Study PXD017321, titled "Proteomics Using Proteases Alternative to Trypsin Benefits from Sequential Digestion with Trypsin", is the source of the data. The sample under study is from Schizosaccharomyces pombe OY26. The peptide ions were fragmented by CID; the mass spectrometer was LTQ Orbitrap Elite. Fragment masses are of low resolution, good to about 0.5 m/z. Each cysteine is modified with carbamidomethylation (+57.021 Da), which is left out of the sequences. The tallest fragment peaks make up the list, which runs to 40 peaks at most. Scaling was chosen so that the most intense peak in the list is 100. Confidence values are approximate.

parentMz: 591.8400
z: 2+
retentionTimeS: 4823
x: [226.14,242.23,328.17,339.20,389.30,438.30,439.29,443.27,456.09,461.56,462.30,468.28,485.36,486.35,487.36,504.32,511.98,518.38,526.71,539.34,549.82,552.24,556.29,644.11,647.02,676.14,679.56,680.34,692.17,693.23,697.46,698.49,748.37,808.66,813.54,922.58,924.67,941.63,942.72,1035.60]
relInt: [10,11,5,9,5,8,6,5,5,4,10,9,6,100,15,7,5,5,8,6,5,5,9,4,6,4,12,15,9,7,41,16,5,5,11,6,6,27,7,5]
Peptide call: LQQDLVPKIE
Reliability: very strong, 99%
Formula: C53H91N13O17
Monoisotopic mass: 1181.6656 Da
Mass error: -0.1 ppm
Intensity explained: 66%
Bonds covered: 7 of 9
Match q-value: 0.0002
Neutral mass: 1181.665 Da
Fragment annotation:
  242.23 b(2)
  389.30 y(3)
  468.28 b(4)-NH3
  485.36 b(4)
  486.35 y(4)
  487.36 y(4) isotope
  518.38 b(9)²⁺
  679.56 b(6)-H2O
  680.34 b(6)-NH3
  697.46 b(6)
  698.49 y(6)
  813.54 y(7)
  922.58 b(8)
  941.63 y(8)
  942.72 y(8) isotope
  1035.60 b(9)